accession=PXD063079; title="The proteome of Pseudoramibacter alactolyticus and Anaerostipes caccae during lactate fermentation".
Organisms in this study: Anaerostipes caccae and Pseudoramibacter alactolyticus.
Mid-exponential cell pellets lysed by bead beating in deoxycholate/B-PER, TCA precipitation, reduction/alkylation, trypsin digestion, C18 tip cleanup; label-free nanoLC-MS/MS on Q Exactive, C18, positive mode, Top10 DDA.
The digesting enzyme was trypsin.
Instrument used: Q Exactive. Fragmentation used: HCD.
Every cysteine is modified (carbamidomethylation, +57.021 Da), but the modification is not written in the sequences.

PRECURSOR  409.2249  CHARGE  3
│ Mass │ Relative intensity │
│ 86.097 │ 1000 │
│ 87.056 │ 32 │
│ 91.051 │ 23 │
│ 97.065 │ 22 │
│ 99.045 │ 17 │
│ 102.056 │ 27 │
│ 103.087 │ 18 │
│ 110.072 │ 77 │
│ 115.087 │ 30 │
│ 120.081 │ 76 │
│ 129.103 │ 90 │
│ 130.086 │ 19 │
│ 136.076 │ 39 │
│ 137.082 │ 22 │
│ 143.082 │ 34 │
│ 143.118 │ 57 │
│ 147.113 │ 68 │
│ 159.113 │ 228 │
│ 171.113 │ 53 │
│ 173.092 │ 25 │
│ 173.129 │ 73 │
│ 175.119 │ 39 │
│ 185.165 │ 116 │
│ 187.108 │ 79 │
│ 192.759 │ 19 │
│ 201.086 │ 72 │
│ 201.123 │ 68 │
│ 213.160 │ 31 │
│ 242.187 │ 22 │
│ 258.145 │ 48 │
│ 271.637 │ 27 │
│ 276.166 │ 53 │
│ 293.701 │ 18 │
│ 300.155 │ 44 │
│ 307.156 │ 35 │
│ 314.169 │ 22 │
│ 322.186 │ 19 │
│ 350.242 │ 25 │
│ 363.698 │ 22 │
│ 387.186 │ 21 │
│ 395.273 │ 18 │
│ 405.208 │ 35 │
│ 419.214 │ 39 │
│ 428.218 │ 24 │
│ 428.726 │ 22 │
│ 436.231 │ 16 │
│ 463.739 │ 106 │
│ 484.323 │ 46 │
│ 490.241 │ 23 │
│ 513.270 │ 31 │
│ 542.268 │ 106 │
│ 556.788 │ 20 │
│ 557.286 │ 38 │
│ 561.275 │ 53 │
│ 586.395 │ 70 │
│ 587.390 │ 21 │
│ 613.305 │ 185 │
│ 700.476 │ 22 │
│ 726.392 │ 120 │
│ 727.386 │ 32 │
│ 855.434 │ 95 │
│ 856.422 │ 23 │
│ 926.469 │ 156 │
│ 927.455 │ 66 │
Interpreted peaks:
y1 +R: 175.12
y2 +T: 276.17
y3 +E: 405.21
y4 +H: 542.27
y4 2+: 271.64
y5 +A: 613.31
y5 2+: 307.16
y6 +L: 726.39
y6 2+: 363.70
y7 +E: 855.43
y7 2+: 428.22
y8 +A: 926.47
y8 2+: 463.74
y9 2+ +V: 513.27
y10 2+ +S: 556.79
b2 +IS: 201.12
y7-H2O 2+: 419.21
a2: 173.13
int VA-CO: 143.12
int SV-CO: 159.11
int VA: 171.11
int AE-CO: 173.09
int SV: 187.11
int AE: 201.09
int SVA: 258.15
int VAE: 300.16
int AEL: 314.17
int LAH: 322.19
int SVAE: 387.19
L/I immonium: 86.10
E immonium: 102.06
H immonium: 110.07
Best candidate: ISVAELAHETR 0.99
PTMs: none | Elemental formula: C52H88N16O18 | Theoretical neutral mass: 1224.6463 Da | Precursor error: +5.4 ppm | Share of listed intensity explained: 72% | Backbone bonds with an ion: 10 of 10 | Protein match: Rubredoxin (HMP0721_2223, E6MJN8) | Residues: 132-142 | Order taken from the database: none